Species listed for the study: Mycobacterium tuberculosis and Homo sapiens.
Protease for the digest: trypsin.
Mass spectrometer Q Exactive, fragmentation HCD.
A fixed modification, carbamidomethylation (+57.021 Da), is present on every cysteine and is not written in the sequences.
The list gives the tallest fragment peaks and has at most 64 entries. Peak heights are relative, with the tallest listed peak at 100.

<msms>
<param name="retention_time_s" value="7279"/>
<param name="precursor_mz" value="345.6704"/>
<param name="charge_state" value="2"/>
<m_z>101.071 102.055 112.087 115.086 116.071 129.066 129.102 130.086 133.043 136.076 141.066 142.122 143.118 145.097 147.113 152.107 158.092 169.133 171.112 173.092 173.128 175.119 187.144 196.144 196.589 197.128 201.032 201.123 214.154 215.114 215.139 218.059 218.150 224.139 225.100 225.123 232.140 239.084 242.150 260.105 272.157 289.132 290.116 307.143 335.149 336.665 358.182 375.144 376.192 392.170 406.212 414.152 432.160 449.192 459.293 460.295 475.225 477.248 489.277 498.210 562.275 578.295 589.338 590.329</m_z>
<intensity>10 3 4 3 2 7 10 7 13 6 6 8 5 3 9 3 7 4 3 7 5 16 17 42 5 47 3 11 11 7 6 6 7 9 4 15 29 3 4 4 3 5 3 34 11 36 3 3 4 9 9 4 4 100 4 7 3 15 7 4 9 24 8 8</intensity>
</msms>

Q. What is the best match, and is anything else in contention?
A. AGVAGCR (confidence 95%)

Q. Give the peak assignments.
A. 175.12 [y1], 335.15 [y2], 392.17 [y3], 562.28 [y5], 129.07 [b2], 158.09 [y1-17], 375.14 [y3-17], 498.21 [b6-18], 101.07 [a2], 336.67 [precursor-18^2], 112.09 [imm(R-17)], 133.04 [imm(C(cam))]

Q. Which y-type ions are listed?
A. y1, y2, y3 and y5.

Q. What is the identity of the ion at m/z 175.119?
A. The peak at m/z 175.119 belongs to y1, i.e. the last residue (R), charge 1+.

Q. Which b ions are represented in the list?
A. b2.

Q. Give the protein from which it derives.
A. Actin-related protein T3 (ACTRT3, Q9BYD9, Homo sapiens), residues 19 to 25.